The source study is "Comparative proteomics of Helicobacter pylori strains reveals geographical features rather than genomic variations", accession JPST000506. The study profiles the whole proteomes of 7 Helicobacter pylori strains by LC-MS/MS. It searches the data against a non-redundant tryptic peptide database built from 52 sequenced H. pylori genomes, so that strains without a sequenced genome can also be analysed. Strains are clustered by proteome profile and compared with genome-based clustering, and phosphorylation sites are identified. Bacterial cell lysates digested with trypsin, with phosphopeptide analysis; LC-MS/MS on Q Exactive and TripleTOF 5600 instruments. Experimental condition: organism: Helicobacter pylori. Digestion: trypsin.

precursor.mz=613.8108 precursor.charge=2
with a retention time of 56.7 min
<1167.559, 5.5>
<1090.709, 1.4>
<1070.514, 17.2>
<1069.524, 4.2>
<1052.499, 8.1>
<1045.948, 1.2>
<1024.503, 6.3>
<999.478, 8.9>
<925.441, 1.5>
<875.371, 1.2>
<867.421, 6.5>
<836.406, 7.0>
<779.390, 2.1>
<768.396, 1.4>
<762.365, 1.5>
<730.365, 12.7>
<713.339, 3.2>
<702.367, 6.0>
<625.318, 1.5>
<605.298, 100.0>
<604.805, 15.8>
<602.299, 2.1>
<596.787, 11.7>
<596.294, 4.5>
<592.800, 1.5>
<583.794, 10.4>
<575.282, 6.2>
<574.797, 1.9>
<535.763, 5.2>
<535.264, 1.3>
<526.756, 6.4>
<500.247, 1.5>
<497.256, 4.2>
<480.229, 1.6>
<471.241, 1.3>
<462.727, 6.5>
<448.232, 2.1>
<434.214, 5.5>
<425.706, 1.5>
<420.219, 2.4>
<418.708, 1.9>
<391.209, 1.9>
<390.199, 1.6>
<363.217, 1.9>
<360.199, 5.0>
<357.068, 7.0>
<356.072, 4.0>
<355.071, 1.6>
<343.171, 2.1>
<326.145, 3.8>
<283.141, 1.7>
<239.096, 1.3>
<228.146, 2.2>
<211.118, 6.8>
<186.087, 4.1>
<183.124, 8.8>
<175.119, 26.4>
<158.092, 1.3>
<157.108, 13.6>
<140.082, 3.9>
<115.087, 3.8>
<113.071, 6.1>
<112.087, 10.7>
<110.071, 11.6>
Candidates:
- RAYGPGQHGQR (prob. 0.99)
PTMs: none; Error: +0.5 ppm; Bonds covered: 9 of 10; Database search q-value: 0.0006; Protein match: Small ribosomal subunit protein uS4 (rpsD, P56011); Taxon: Helicobacter pylori; Measured neutral mass: 1225.607 Da
Annotation: 110.07 [imm H], 112.09 [imm R-NH3], 157.11 [y1-H2O], 158.09 [y1-NH3], 175.12 [y1], 186.09 [int(GQ)], 211.12 [b2-NH3], 228.15 [b2], 283.14 [int(PGQ)], 343.17 [y3-NH3], 360.20 [y3], 363.22 [a3], 390.20 [y7++], 391.21 [b3], 418.71 [y8++], 425.71 [b8-NH3++], 434.21 [b8++], 448.23 [b4], 462.73 [b9++], 480.23 [y4-NH3], 497.26 [y4], 500.25 [y9++], 526.76 [b10++], 535.76 [y10++], 602.30 [b6], 604.81 [precursor-H2O++], 605.30 [precursor-NH3++], 625.32 [y5], 702.37 [a7], 713.34 [b7-NH3], 730.37 [b7], 762.37 [y7-NH3], 779.39 [y7], 836.41 [y8], 867.42 [b8], 999.48 [y9], 1024.50 [a10], 1052.50 [b10], 1070.51 [y10]